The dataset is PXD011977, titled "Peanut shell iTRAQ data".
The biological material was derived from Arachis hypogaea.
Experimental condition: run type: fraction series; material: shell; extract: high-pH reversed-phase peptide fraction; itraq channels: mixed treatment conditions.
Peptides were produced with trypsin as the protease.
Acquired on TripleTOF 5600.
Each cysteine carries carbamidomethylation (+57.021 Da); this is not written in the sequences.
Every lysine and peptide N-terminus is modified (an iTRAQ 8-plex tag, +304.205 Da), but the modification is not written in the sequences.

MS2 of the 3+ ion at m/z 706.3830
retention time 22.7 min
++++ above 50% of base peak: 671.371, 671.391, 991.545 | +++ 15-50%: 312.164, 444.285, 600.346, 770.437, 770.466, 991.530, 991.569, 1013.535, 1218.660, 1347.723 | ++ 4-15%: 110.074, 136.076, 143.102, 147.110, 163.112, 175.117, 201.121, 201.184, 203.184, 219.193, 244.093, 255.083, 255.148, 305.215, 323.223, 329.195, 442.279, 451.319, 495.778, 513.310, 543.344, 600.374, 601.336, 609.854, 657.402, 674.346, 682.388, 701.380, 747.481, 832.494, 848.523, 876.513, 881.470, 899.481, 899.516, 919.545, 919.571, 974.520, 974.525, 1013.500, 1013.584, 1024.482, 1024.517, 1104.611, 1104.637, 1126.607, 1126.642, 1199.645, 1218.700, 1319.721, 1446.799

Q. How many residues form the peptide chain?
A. Number of residues: 17.

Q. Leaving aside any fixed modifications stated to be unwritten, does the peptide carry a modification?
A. No reportable modification.

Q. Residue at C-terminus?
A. Arginine, R.

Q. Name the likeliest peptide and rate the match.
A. RVNTTDLNEVASAIGPR
P(correct): 99%
Also possible: nothing close

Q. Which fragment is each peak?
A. 175.12 (y1), 329.20 (y3), 442.28 (y4), 513.31 (y5), 600.35 (y6), 671.39 (y7), 770.47 (y8), 899.48 (y9), 1013.54 (y10), 1126.61 (y11), 876.51 (b5), 991.55 (b6), 1104.64 (b7), 1218.66 (b8), 1347.72 (b9), 1446.80 (b10), 255.15 (y2-NH3), 312.16 (y3-NH3), 881.47 (y9-H2O), 657.40 (b3-NH3), 974.52 (b6-NH3), 601.34 (b8-NH3²⁺), 848.52 (a5), 1319.72 (a9), 244.09 (internal-NE), 305.22 (tag ion)